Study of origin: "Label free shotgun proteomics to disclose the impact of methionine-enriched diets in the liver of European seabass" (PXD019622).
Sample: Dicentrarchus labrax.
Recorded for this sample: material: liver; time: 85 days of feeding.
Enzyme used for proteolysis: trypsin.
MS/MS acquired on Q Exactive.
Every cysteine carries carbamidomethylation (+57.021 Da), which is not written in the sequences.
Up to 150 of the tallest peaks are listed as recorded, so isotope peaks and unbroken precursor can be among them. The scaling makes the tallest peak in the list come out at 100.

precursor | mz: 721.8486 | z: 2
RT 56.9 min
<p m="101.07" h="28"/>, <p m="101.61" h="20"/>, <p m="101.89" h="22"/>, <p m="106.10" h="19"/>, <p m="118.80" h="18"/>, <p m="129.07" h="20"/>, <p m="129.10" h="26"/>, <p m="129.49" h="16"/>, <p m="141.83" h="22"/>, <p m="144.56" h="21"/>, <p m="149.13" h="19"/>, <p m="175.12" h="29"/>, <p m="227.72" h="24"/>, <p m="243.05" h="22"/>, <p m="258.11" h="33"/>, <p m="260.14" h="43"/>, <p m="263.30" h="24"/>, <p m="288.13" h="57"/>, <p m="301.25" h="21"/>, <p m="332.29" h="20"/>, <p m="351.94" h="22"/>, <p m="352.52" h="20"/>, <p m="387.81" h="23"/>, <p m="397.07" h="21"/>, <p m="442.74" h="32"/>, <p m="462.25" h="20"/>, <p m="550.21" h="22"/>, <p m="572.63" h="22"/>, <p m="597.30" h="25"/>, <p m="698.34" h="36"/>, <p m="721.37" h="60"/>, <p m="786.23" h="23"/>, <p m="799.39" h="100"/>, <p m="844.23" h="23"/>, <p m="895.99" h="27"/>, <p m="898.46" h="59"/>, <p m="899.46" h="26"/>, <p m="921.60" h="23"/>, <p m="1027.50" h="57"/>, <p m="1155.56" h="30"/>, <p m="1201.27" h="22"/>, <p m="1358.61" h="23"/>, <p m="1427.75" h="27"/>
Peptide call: TWQEVTTSTAYR
Confidence: 99%
Runners-up: nothing close
Modifications: none | Precursor error: -0.8 ppm | Intensity explained: 39% | Bond coverage: 7 of 11 | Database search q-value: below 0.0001 | Taxon: Dicentrarchus labrax | Order taken from the database: T1-W2, S8-Y11
Fragment annotation: 101.07 -> immonium Q, 175.12 -> y1, 260.14 -> a2, 288.13 -> b2, 597.30 -> y5, 698.34 -> y6, 799.39 -> y7, 898.46 -> y8, 899.46 -> y8 13C, 1027.50 -> y9, 1155.56 -> y10